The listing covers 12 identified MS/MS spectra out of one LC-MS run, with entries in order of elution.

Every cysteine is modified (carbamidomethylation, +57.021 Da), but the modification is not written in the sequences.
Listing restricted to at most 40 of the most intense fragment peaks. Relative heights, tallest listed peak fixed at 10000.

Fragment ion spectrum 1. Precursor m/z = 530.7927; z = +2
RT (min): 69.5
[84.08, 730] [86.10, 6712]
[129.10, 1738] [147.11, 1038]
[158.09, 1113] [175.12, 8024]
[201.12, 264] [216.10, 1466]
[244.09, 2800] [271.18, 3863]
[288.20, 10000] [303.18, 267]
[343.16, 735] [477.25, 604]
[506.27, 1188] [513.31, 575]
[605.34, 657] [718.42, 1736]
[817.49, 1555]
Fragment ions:
| m/z | ion |
|---|---|
| 86.10 | immonium L/I |
| 244.09 | b2 |
| 129.10 | y1-H2O |
| 718.42 | y6 |
| 817.49 | y7 |
| 216.10 | a2 |
| 147.11 | y1 |
| 343.16 | b3 |
| 84.08 | immonium K-NH3 |
| 605.34 | y5 |
| 477.25 | y4 |
Best hit: NEVIKGWSK, 99%
Mods: none
Matched intensity: 44%
Residues the ladder does not order: N1-E2, G6-S8

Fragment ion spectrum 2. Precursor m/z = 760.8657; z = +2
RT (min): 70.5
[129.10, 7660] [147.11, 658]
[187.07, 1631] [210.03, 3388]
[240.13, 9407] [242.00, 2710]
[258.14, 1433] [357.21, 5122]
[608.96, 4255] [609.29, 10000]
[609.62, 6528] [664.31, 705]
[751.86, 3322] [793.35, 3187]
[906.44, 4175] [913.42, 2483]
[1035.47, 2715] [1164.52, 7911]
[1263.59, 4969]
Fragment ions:
| m/z | ion |
|---|---|
| 240.13 | b2-H2O |
| 1164.52 | y9 |
| 357.21 | b3 |
| 1263.59 | y10 |
| 906.44 | y7 |
| 751.86 | p-H2O++ |
| 793.35 | y6 |
| 1035.47 | y8 |
| 258.14 | b2 |
| 664.31 | y5 |
Best hit: EKVEEIETEQMR, 99%
Mods: none
Matched intensity: 52%
Residues the ladder does not order: E1-K2, T8-R12

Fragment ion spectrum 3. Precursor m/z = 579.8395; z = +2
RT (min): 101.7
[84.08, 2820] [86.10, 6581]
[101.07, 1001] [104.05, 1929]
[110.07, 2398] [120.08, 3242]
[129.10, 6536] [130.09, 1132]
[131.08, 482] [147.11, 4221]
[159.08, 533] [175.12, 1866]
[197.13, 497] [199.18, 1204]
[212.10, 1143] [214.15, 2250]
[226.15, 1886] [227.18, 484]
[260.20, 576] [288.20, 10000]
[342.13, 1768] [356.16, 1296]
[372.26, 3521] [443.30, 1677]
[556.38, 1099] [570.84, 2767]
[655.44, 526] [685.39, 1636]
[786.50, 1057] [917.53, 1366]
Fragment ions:
| m/z | ion |
|---|---|
| 86.10 | immonium L/I |
| 129.10 | y1-H2O |
| 147.11 | y1 |
| 372.26 | y3 |
| 84.08 | immonium K-NH3 |
| 570.84 | p-H2O++ |
| 214.15 | a2 |
| 104.05 | immonium M |
| 226.15 | int. PK |
| 443.30 | y4 |
| 917.53 | y8 |
| 356.16 | b3-NH3 |
| 130.09 | y1-NH3 |
| 556.38 | y5 |
| 786.50 | y7 |
| 101.07 | a1 |
| 655.44 | y6 |
Best hit: QLMMVIAPKK, 99%
Mods: none
Matched intensity: 62%
Residues the ladder does not order: Q1-L2, P8-K9

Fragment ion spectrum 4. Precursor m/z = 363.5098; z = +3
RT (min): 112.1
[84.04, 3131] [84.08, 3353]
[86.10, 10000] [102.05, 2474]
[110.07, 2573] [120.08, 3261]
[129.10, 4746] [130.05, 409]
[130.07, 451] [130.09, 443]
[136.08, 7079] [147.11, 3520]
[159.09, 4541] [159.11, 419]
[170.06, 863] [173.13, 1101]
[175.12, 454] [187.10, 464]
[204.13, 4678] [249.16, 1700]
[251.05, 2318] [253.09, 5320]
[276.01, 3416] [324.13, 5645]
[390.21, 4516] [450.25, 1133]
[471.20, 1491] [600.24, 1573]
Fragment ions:
| m/z | ion |
|---|---|
| 324.13 | b3 |
| 253.09 | b2 |
| 129.10 | y1-H2O |
| 204.13 | y2 |
| 159.09 | immonium W |
| 390.21 | y3 |
| 147.11 | y1 |
| 84.08 | immonium K-NH3 |
| 120.08 | immonium F |
| 84.04 | immonium E-H2O |
| 110.07 | immonium H |
| 102.05 | immonium E |
| 600.24 | b5 |
| 471.20 | b4 |
| 187.10 | y3-NH3++ |
| 130.09 | y1-NH3 |
Best hit: DHAFEVWGK, 99%
Mods: none
Matched intensity: 64%
Residues the ladder does not order: D1-H2

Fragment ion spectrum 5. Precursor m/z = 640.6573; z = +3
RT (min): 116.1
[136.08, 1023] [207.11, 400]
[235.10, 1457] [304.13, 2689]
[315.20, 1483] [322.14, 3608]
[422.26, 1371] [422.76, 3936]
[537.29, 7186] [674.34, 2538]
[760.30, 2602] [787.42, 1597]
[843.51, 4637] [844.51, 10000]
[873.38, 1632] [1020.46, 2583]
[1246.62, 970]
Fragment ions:
| m/z | ion |
|---|---|
| 537.29 | y4 |
| 760.30 | b6 |
| 1020.46 | b8 |
| 674.34 | y5 |
| 873.38 | b7 |
| 787.42 | y6 |
| 1246.62 | b10 |
Best hit: RCDNVDIFILHPHQR, 90%
Mods: only the fixed ones
Matched intensity: 38%
Residues the ladder does not order: R1-D6, P12-R15

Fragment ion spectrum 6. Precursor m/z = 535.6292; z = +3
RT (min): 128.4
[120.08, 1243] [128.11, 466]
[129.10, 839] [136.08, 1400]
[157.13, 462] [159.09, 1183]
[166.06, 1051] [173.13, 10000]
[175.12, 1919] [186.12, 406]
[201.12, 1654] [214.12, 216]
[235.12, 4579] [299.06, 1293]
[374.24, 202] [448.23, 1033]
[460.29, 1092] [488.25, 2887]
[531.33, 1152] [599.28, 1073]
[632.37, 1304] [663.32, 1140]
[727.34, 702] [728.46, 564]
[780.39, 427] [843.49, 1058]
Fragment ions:
| m/z | ion |
|---|---|
| 235.12 | b2 |
| 663.32 | b7 |
| 843.49 | y9 |
| 448.23 | b5 |
| 129.10 | y1-H2O |
| 728.46 | y8 |
| 214.12 | int. GGV |
| 374.24 | y4 |
Best hit: HPGGVSQVDGALIGGLK, 90%
Mods: none
Matched intensity: 24%
Residues the ladder does not order: H1-P2, G3-V5, S6-Q7, G10-I13, G14-K17

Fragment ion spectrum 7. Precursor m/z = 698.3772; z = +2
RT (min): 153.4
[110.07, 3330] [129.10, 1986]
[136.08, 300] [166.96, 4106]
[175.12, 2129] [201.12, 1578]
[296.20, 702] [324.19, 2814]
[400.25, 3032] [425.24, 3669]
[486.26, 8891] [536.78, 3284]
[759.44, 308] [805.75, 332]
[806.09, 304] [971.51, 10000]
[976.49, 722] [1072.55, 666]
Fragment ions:
| m/z | ion |
|---|---|
| 971.51 | y8 |
| 486.26 | y8++ |
| 425.24 | b4 |
| 536.78 | y9++ |
| 324.19 | b3 |
| 175.12 | y1 |
| 201.12 | int. VT |
| 296.20 | a3 |
| 1072.55 | y9 |
| 759.44 | y6 |
Best hit: [Gln->pyro-Glu]-QLVTPDDDLLKR, 90%
Mods: cyclisation to pyroglutamate on the N-terminus
Matched intensity: 71%
Residues the ladder does not order: Q1-V3, P5-D6, D7-K11

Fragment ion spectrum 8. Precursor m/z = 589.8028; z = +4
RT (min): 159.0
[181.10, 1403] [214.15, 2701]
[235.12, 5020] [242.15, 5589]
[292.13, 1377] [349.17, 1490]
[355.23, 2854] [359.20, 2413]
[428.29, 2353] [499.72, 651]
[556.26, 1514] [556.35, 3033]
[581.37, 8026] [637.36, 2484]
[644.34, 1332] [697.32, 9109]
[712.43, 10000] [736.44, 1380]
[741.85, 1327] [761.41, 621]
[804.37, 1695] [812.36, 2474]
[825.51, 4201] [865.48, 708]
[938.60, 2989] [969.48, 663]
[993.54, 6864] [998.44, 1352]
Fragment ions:
| m/z | ion |
|---|---|
| 359.20 | y3 |
| 804.37 | y7 |
| 556.26 | y10++ |
| 998.44 | y9 |
| 644.34 | y6 |
| 741.85 | y13++ |
| 499.72 | y9++ |
| 761.41 | b7 |
Best hit: GKPHPLMLEEILGHCGVEPSR, 90%
Mods: only the fixed ones
Matched intensity: 13%
Residues the ladder does not order: G1-M7, E9-I11, G13-H14, G16-E18, P19-R21

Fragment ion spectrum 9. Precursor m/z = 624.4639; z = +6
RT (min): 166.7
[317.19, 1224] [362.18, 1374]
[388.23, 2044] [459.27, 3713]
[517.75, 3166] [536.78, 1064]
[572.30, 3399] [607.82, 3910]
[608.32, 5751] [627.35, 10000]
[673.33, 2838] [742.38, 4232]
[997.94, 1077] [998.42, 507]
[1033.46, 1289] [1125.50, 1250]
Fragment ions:
| m/z | ion |
|---|---|
| 627.35 | y7 |
| 608.32 | y13++ M+1 |
| 742.38 | y8 |
| 607.82 | y13++ |
| 459.27 | y5 |
| 572.30 | y12++ |
| 673.33 | y14++ |
| 388.23 | y4 |
| 1125.50 | b21++ |
| 317.19 | y3 |
| 536.78 | y11++ |
Best hit: ALAIDMYGDGKHTEHPQDAQAFMAAAMKDPAAAAAR, 90%
Mods: none
Matched intensity: 84%
Residues the ladder does not order: A1-A21, A26-K28, P30-A31, A34-R36

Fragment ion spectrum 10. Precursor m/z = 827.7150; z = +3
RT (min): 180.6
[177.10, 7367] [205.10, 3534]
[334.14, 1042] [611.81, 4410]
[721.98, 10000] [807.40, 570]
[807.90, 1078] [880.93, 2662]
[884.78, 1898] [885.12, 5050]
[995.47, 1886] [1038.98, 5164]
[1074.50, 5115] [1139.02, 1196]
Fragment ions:
| m/z | ion |
|---|---|
| 177.10 | a2 |
| 1038.98 | y17++ |
| 1074.50 | y18++ |
| 611.81 | y10++ |
| 205.10 | b2 |
| 880.93 | y14++ |
| 995.47 | y16++ |
| 1139.02 | y19++ |
| 807.90 | y13++ M+1 |
| 334.14 | b3 |
| 807.40 | y13++ |
Best hit: GFEASNDFYLDGIRDDSQYIR, 90%
Mods: none
Matched intensity: 67%
Residues the ladder does not order: G1-F2, N6-D7, Y9-D11, G12-R21

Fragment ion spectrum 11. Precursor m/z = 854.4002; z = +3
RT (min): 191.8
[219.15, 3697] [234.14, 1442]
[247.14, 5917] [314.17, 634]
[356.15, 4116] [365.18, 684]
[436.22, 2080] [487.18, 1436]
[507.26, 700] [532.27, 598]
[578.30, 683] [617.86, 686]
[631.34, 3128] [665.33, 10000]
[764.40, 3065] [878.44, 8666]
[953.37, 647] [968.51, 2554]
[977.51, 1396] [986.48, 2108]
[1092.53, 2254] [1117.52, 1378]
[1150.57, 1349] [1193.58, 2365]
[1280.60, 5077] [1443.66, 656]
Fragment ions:
| m/z | ion |
|---|---|
| 665.33 | y7 |
| 878.44 | y9 |
| 247.14 | b2 |
| 1280.60 | b11 |
| 356.15 | int. PEE |
| 219.15 | a2 |
| 631.34 | b6 |
| 764.40 | y8 |
| 1193.58 | y12 |
| 1092.53 | y11 |
| 986.48 | b9 |
| 436.22 | y4 |
| 234.14 | y2 |
| 487.18 | int. PEEM |
| 977.51 | y10 |
| 1117.52 | b10 |
| 507.26 | y5 |
| 365.18 | y3 |
| 578.30 | y6 |
| 1443.66 | y14 |
| 314.17 | int. LEA |
Best hit: VFLEAAPEEMYSTDVNVSAAAMSK as its M+1 isotope, 90%
Mods: none
Matched intensity: 91%
Residues the ladder does not order: V1-F2, L3-A6, P7-E9, S23-K24

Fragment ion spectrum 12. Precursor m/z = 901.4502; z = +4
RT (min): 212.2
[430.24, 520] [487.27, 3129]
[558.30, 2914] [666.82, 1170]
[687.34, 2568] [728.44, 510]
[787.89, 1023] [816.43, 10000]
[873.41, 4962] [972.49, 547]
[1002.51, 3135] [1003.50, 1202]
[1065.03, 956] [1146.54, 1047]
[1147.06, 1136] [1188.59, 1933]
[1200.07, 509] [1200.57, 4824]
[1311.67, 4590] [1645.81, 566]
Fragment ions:
| m/z | ion |
|---|---|
| 873.41 | y8 |
| 1200.57 | y22++ |
| 1311.67 | y12 |
| 487.27 | y5 |
| 558.30 | y6 |
| 687.34 | y7 |
| 666.82 | b13++ |
| 1146.54 | b22++ |
| 787.89 | b15++ |
| 1065.03 | b21++ |
| 1645.81 | b16 |
| 972.49 | y9 |
| 430.24 | y4 |
Best hit: HAHFVLDGTGPAELEAPSLDAYPEIVWEAGPSAR, 90%
Mods: none
Matched intensity: 61%
Residues the ladder does not order: H1-A12, L14-E15, P17-A21, P23-I25, P31-R34

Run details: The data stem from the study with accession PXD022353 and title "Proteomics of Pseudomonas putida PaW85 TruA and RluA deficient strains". The sample comes from Pseudomonas putida KT2440. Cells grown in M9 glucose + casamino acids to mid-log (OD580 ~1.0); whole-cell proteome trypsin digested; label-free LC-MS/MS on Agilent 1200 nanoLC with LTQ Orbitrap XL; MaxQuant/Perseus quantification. Sample details: strain: PaW85 (KT2440 isogenic); material: whole cells; genotype: rluA deletion; medium: M9 glucose + casamino acids; time: mid-log phase. Proteolytic enzyme: trypsin. Data acquired on LTQ Orbitrap XL.